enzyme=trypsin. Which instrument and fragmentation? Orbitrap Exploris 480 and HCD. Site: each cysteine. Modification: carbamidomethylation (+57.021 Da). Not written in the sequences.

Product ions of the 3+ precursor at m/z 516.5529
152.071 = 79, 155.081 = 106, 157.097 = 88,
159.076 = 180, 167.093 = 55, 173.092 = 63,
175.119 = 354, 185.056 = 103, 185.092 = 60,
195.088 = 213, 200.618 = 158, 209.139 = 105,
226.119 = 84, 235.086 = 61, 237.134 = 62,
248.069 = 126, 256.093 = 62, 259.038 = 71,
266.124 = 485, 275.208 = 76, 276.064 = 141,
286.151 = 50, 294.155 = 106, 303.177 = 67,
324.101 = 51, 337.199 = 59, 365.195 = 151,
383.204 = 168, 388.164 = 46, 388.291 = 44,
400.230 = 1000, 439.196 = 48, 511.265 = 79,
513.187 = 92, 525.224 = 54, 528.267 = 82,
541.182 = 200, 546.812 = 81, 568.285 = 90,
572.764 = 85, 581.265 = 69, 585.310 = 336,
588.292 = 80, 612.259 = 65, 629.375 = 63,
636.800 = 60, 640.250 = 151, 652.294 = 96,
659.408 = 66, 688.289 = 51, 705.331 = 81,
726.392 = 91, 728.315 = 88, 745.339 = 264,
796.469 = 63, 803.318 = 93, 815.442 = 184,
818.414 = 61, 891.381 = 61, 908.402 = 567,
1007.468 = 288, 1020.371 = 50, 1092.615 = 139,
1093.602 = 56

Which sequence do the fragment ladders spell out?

In neutral form, the 3+ precursor at m/z 516.5529 has a mass of 1546.637 Da.

y ions in order from the C-terminus, measured from water plus a proton (19.018):
y1 175.119: +156.101 = R
y2 303.177: +128.058 = Q
y3 400.230: +97.053 = P
y5 585.310: +185.080 = a gap consistent with A + N, or G + Q
y6 745.339: +160.029 = C(+57.02)
y7 908.402: +163.063 = Y
y8 1007.468: +99.066 = V
How far from the last y ion to MH+? 540.18 = a stretch of undetermined residues

b ladder, starting at 1.007 for a proton, read from the N-terminus:
b2 276.064: +275.057 = a gap consistent with C(+57.02) + D
b? 541.182: +265.118 = a gap consistent with H + Q
b? 640.250: +99.068 = V
b? 803.318: +163.068 = Y
b? 1020.371: +217.053 = a gap consistent with C(+57.02) + G

Across the two ladders, b 1020.371 to the complement of y 585.310: 57.03 = G
Across the two ladders, b 1020.371 to the complement of y 400.230: 128.05 = Q

Together the steps give (275.057 Da)(265.118 Da)VYCGQPQR, with each open stretch written as its mass.

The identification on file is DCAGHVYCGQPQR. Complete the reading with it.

275.057: DC(cam), 275.058 by calculation
265.118: AGH, 265.117 by calculation
The peptide's calculated mass is 1546.641 Da.

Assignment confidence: 99%
Matched peaks:
mz,ion
175.119,y_1
303.177,y_2
400.230,y_3
200.618,y_3++
585.310,y_5
745.339,y_6
908.402,y_7
1007.468,y_8
572.764,y_9++
636.800,y_11++
276.064,b_2
541.182,b_5
640.250,b_6
803.318,b_7
1020.371,b_9
286.151,y_2-NH3
383.204,y_3-NH3
511.265,y_4-NH3
568.285,y_5-NH3
728.315,y_6-NH3
891.381,y_7-NH3
248.069,a_2
513.187,a_5
612.259,a_6
167.093,int GH-CO
195.088,int GH
209.139,int HV-CO
226.119,int QP
237.134,int HV
266.124,int AGH
294.155,int GHV
324.101,int YC
365.195,int AGHV